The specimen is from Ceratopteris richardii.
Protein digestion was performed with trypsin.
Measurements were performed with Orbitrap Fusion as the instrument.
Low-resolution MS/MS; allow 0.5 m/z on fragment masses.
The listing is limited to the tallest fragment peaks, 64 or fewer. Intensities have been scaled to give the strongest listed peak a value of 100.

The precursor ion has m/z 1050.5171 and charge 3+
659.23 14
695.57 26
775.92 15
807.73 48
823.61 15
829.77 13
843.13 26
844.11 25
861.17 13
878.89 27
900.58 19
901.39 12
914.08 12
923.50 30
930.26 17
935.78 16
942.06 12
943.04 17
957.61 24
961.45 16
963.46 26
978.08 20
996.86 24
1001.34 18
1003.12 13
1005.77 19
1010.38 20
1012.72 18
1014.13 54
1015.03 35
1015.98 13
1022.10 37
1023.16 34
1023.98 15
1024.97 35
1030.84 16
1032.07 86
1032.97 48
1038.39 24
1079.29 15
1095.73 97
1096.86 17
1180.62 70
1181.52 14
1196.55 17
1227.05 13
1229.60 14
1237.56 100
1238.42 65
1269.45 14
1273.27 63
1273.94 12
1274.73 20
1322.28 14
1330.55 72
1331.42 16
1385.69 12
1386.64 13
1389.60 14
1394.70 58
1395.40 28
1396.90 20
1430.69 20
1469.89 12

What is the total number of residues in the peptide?
30 residues long.

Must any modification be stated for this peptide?
Yes, the peptide has oxidation on M29.

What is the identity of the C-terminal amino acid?
Arginine [R].

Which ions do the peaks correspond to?
659.23 [b(6)-NH3], 695.57 [y(13)++], 878.89 [y(17)++], 943.04 [y(18)++], 978.08 [b(19)++], 1022.10 [y(20)++], 1095.73 [y(21)++], 1180.62 [y(23)++], 1237.56 [y(24)++], 1273.27 [y(25)++], 1330.55 [y(26)++], 1389.60 [y(13)], 1394.70 [y(27)++]

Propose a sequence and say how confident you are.
  DFVENANGLFSAQAAPKPPPALYAATEGM(ox)R [99%]